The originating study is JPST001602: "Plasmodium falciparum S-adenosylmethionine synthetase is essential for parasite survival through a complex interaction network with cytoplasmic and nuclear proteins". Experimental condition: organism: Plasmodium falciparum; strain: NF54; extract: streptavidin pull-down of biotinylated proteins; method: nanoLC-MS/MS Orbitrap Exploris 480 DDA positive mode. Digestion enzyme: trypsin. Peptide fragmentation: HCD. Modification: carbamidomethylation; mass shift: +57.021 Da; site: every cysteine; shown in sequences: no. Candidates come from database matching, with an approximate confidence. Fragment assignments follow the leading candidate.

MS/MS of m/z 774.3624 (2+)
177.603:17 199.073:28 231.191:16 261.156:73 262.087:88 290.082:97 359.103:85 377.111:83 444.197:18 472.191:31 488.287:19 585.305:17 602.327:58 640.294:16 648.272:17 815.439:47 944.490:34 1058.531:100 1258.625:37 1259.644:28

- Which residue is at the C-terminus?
  K (lysine).

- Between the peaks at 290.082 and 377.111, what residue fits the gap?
  The difference is 87.029, which corresponds to serine (S), residue mass 87.032.

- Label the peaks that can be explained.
  261.156,y2
488.287,y4
602.327,y5
815.439,y7
944.490,y8
1058.531,y9
1258.625,y11
290.082,b2
377.111,b3
585.305,y5-NH3
359.103,b3-H2O
472.191,b4-H2O
262.087,a2

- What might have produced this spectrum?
  CESINENVNNINK
Confidence: 0.99

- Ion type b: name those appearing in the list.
  b2 and b3.

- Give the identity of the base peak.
  The peak at m/z 1058.531 belongs to y9, i.e. the last 9 residues (NENVNNINK), charge 1+.